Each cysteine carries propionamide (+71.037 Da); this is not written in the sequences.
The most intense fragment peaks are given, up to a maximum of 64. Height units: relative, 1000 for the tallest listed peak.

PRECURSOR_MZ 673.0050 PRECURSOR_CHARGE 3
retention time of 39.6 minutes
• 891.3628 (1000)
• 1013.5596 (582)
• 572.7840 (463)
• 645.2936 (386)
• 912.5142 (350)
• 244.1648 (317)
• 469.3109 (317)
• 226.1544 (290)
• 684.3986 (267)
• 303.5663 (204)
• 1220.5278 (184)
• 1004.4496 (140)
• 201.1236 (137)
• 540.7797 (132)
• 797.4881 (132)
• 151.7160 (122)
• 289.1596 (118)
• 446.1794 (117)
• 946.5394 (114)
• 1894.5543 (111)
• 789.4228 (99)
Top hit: GRSESQMDITDINTPKPK, probability 90%
Mods: none
Elemental formula: C83H141N25O31S
Calculated mass: 2015.9946 Da
Precursor error: -0.7 ppm
Explained intensity: 73%
Cleavages seen: 8 of 17
Protein: Neprilysin (MME, E1BPL8)
Protein positions: 2-19
Precursor neutral mass: 2015.993 Da
Explained peaks:
• 891.3628 (1000) "b(8)"
• 1013.5596 (582) "y(9)"
• 572.7840 (463) "?"
• 645.2936 (386) "b(6)"
• 912.5142 (350) "y(8)"
• 244.1648 (317) "y(2)"
• 469.3109 (317) "y(4)"
• 226.1544 (290) "y(2)-H2O"
• 684.3986 (267) "y(6)"
• 303.5663 (204) "?"
• 1220.5278 (184) "b(11)"
• 1004.4496 (140) "b(9)"
• 201.1236 (137) "?"
• 540.7797 (132) "?"
• 797.4881 (132) "y(7)"
• 151.7160 (122) "?"
• 289.1596 (118) "?"
• 446.1794 (117) "b(8)^2"
• 946.5394 (114) "?"
• 1894.5543 (111) "?"
• 789.4228 (99) "?"

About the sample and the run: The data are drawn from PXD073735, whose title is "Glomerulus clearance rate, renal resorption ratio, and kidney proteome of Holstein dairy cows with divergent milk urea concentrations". This sample is of Bos taurus origin. Experimental condition: strain: German Holstein; material: kidney cortex and medulla; medium: total mixed ration, 15% crude protein. The enzyme used for digestion was trypsin. Note that the instrument was Q Exactive HF.